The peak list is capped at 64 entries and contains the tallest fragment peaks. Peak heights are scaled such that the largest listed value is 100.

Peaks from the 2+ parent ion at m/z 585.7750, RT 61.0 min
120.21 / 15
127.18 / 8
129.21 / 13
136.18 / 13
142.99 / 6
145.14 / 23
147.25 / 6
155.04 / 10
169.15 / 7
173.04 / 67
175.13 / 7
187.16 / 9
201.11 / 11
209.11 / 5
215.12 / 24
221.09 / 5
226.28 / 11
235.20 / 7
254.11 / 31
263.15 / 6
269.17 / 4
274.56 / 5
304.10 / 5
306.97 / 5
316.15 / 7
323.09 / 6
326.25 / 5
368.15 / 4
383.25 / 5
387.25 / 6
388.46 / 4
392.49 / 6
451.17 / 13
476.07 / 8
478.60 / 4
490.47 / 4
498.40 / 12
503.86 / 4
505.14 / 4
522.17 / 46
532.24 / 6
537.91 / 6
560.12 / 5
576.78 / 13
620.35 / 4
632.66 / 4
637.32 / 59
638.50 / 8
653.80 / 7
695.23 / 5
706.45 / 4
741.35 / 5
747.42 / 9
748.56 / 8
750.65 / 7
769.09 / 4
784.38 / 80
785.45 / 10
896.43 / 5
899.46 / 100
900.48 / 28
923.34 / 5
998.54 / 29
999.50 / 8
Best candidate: ATVDFDAFER 99%
Mods: none
Elemental formula: C52H75N13O18
Mass error: +0.1 ppm
Bonds covered: 8 of 9
Neutral mass: 1169.535 Da
Order taken from the database: A1-T2
Annotated peaks:
120.21 / 15 <imm F>
127.18 / 8 <?>
129.21 / 13 <?>
136.18 / 13 <?>
142.99 / 6 <?>
145.14 / 23 <a2>
147.25 / 6 <?>
155.04 / 10 <b2-18>
169.15 / 7 <?>
173.04 / 67 <b2>
175.13 / 7 <y1>
187.16 / 9 <?>
201.11 / 11 <?>
209.11 / 5 <?>
215.12 / 24 <?>
221.09 / 5 <?>
226.28 / 11 <?>
235.20 / 7 <?>
254.11 / 31 <b3-18>
263.15 / 6 <?>
269.17 / 4 <?>
274.56 / 5 <?>
304.10 / 5 <y2>
306.97 / 5 <?>
316.15 / 7 <?>
323.09 / 6 <?>
326.25 / 5 <?>
368.15 / 4 <?>
383.25 / 5 <?>
387.25 / 6 <b4>
388.46 / 4 <?>
392.49 / 6 <?>
451.17 / 13 <y3>
476.07 / 8 <?>
478.60 / 4 <?>
490.47 / 4 <?>
498.40 / 12 <?>
503.86 / 4 <?>
505.14 / 4 <?>
522.17 / 46 <y4>
532.24 / 6 <?>
537.91 / 6 <?>
560.12 / 5 <?>
576.78 / 13 <prec-18^2>
620.35 / 4 <y5-17>
632.66 / 4 <?>
637.32 / 59 <y5>
638.50 / 8 <y5 M+1>
653.80 / 7 <?>
695.23 / 5 <?>
706.45 / 4 <?>
741.35 / 5 <?>
747.42 / 9 <?>
748.56 / 8 <?>
750.65 / 7 <?>
769.09 / 4 <?>
784.38 / 80 <y6>
785.45 / 10 <y6 M+1>
896.43 / 5 <?>
899.46 / 100 <y7>
900.48 / 28 <y7 M+1>
923.34 / 5 <?>
998.54 / 29 <y8>
999.50 / 8 <y8 M+1>

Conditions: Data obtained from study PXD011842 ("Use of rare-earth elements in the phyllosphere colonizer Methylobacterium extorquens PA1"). The material is from Methylorubrum extorquens PA1. Recorded for this sample: strain: PA1; material: bacterial cells. Cleavage enzyme: trypsin. Tandem mass spectra were obtained on Orbitrap Fusion by means of HCD fragmentation. Fragment tolerance: 0.5 m/z.